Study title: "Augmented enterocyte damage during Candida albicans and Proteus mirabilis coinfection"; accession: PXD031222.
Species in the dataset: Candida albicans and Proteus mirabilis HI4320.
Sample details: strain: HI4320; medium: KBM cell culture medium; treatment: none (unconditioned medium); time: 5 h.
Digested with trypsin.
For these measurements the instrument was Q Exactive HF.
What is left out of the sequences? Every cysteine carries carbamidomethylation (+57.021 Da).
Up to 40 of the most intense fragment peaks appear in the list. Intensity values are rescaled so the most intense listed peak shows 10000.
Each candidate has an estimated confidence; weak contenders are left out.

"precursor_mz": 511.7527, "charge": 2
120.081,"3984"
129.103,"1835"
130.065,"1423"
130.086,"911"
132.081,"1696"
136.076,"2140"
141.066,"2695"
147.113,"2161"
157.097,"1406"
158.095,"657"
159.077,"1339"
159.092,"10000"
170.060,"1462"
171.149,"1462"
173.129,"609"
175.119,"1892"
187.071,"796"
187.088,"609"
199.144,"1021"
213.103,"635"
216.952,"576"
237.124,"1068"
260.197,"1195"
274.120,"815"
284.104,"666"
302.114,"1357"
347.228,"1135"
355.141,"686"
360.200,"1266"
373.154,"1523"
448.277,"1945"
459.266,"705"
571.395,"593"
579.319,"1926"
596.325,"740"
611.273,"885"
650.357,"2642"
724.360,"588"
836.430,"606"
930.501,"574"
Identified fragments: y1 +K 147.113 | y2 +L 260.197 | y3 +S 347.228 | y4 +T 448.277 | y5 +M 579.319 | y6 +A 650.357 | y7 +W 836.430 | b2 +AD 187.071 | b3 +W 373.154 | y1-H2O 129.103 | y1-NH3 130.086 | b3-H2O 355.141 | a2 159.077 | int DW-CO 274.120 | int DW 302.114 | immonium W 159.092
Proposed sequence: ADWAMTSLK, 0.99
Explained intensity: 51%; Cleavages seen: 7 of 8; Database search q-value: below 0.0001; Protein's organism: Proteus mirabilis; Neutral mass: 1021.491 Da; Residues the ladder does not order: A1-D2